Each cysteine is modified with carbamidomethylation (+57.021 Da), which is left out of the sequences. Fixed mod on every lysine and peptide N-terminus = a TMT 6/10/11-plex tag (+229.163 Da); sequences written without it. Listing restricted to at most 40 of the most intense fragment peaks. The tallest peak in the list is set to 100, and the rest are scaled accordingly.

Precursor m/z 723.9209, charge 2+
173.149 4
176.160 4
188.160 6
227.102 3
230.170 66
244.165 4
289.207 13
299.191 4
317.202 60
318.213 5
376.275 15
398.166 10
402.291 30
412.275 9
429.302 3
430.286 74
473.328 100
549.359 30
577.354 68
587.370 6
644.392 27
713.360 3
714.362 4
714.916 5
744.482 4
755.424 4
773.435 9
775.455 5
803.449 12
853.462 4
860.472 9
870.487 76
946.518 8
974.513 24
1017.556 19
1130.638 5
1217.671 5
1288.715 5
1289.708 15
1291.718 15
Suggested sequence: SLFPEGNPK
Probability correct: 0.99
Modifications: only the fixed ones | Elemental formula: C61[13C]8H109N13[15N]2O18 | Monoisotopic mass: 1445.8284 Da | Matched intensity: 90% | Bond coverage: 8 of 8 | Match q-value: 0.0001 | Residues whose order the peaks leave open: none
Fragment matches: 376.28 -> y1 +K, 473.33 -> y2 +P, 587.37 -> y3 +N, 644.39 -> y4 +G, 773.44 -> y5 +E, 870.49 -> y6 +P, 1017.56 -> y7 +F, 1130.64 -> y8 +L, 317.20 -> b1 +S, 430.29 -> b2 +L, 577.35 -> b3 +F, 803.45 -> b5 +PE, 860.47 -> b6 +G, 974.51 -> b7 +N, 755.42 -> y5-H2O, 853.46 -> y6-NH3, 412.28 -> b2-H2O, 289.21 -> a1, 402.29 -> a2, 549.36 -> a3, 775.46 -> a5, 946.52 -> a7, 714.92 -> precursor-H2O²⁺, 227.10 -> int. PE, 398.17 -> int. PEGN, 230.17 -> whole tag

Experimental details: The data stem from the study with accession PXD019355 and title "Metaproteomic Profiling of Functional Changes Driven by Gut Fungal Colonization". Sample from Mus musculus. Proteins were cut into peptides with trypsin. Recorded with HCD fragmentation (instrument: Orbitrap Fusion Lumos).